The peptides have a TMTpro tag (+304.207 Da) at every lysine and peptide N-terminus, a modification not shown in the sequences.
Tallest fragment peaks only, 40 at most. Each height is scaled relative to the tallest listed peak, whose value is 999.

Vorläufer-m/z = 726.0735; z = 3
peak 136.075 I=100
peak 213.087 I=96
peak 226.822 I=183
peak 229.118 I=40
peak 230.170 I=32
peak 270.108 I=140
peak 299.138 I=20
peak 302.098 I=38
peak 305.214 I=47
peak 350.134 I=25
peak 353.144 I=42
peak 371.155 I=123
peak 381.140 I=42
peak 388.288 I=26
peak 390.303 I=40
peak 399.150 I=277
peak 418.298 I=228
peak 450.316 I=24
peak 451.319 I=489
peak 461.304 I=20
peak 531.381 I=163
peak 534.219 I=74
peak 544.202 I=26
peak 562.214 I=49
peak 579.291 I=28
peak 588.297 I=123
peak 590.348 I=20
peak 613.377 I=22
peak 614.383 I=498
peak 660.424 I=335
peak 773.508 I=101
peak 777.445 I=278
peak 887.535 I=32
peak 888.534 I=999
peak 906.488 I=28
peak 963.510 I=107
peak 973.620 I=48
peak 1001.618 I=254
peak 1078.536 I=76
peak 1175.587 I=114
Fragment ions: 136.075 is imm Y | 213.087 is internal-PD | 229.118 is internal-LD | 270.108 is internal-PDG | 302.098 is internal-DGE | 305.214 is cleaved tag | 350.134 is internal-GEY | 390.303 is a1 | 399.150 is internal-PDGE | 418.298 is b1 | 451.319 is y1 | 531.381 is b2 | 562.214 is internal-PDGEY | 579.291 is y7-H2O^2+ | 588.297 is y7^2+ | 614.383 is y2 | 660.424 is b3 | 773.508 is b4 | 777.445 is y3 | 888.534 is b5 | 906.488 is y4 | 963.510 is y5 | 973.620 is a6 | 1001.618 is b6 | 1078.536 is y6 | 1175.587 is y7
Call: ILELDIPDGEYYK [confident, 99%]
Formula: C89[13C]14H160N16[15N]4O30 | Monoisotopic mass: 2175.1960 Da | Bond coverage: 12 of 12 | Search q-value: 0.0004 | Protein's organism: Bdellovibrio bacteriovorus | Stretches of unproven order: none

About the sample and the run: Sampled organism(s): Bdellovibrio bacteriovorus HD100. Conditions of this sample: strain: HD100 and K-12 MG1655; material: cell pellet; genotype: wild type; medium: Ca/HEPES buffer. Protein digestion was performed with trypsin. Data acquired on Orbitrap Fusion Lumos.